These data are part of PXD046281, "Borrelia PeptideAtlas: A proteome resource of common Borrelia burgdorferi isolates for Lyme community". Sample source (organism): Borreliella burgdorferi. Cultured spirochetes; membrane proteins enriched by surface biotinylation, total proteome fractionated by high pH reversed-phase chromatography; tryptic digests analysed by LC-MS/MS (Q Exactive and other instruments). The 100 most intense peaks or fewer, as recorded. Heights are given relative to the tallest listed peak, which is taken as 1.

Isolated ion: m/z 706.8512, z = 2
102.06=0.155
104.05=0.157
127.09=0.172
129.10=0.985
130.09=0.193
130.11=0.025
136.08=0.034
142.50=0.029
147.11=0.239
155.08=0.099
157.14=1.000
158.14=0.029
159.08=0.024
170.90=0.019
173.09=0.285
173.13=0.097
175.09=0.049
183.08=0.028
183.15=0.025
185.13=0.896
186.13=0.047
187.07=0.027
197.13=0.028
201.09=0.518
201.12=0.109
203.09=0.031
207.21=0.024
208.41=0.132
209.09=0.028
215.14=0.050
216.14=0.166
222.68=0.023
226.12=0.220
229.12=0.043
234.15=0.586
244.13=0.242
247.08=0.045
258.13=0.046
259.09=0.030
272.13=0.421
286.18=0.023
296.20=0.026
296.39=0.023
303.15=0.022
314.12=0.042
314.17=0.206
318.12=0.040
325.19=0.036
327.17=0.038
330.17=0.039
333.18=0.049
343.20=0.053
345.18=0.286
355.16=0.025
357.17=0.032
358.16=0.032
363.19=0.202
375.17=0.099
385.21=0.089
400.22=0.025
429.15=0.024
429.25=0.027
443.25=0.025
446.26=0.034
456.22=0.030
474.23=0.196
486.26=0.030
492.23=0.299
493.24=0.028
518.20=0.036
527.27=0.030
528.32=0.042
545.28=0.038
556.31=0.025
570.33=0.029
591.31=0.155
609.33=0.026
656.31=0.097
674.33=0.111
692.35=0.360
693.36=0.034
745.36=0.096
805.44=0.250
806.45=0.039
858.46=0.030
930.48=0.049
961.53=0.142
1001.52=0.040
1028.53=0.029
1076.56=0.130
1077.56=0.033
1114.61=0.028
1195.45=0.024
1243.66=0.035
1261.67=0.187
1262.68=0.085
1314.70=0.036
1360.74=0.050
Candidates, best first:
1. SKN(deam)YNISAGKN(deam)SK (50%)
2. SKNYN(deam)ISAGKN(deam)SK (25%)
3. SKNYNISAGKN(deam)SK isolated at M+1 (10%)
Observed mass: 1411.688 Da
Interpreted peaks, taking the likeliest candidate:
y1-H2O 129.10
y1-NH3 130.09
y1-H2O isotope 130.11
immonium Y 136.08
y1 147.11
b2 216.14
y2 234.15
y7 692.35
y7 isotope 693.36
y8 805.44
y8 isotope 806.45